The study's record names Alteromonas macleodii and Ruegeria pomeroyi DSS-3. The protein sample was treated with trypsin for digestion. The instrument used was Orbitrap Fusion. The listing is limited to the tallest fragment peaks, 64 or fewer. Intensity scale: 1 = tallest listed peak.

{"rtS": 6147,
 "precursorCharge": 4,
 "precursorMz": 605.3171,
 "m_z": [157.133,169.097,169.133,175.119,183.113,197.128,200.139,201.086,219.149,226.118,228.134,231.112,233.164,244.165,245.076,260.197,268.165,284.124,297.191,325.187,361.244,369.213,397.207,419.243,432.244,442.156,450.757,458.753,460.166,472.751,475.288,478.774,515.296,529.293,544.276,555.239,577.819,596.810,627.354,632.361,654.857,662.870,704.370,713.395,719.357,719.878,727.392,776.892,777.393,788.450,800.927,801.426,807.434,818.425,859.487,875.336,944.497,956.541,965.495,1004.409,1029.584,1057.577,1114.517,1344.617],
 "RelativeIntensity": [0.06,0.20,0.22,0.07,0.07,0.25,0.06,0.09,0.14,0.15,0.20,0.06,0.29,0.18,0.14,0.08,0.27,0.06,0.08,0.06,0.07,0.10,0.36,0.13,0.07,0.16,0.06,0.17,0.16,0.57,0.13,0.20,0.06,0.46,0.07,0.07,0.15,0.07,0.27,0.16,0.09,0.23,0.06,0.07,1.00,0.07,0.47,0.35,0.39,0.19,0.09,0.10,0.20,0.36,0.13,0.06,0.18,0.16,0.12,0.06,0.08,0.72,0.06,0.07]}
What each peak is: b2-NH3 169.10, int. PV-CO 169.13, int. PV 197.13, int. NL-CO 200.14, int. AE 201.09, int. GPA 226.12, int. NL 228.13, int. DE 245.08, y2 260.20, int. PVA 268.17, y3 361.24, int. PVAE 397.21, int. DENT 460.17, b9++ 472.75, y4 475.29, b10++ 529.29, int. PVAEF 544.28, b11++ 577.82, b12++ 627.35, b13++ 662.87, int. PENLHI 704.37, y6 719.36, b14++ 727.39, b15++ 800.93, b15++ isotope 801.43, b8 807.43, y7 818.43, b9 944.50, y8 965.50, a10 1029.58, b10 1057.58
What it could be: {"KGPAPENLHIPVAEFVDENTIK": "probable, 90%"}
Modifications: none; Precursor error: -8.2 ppm; Intensity explained: 65%; Bonds covered: 12 of 21; Residues whose order the peaks leave open: K1-L8, D17-E18, I21-K22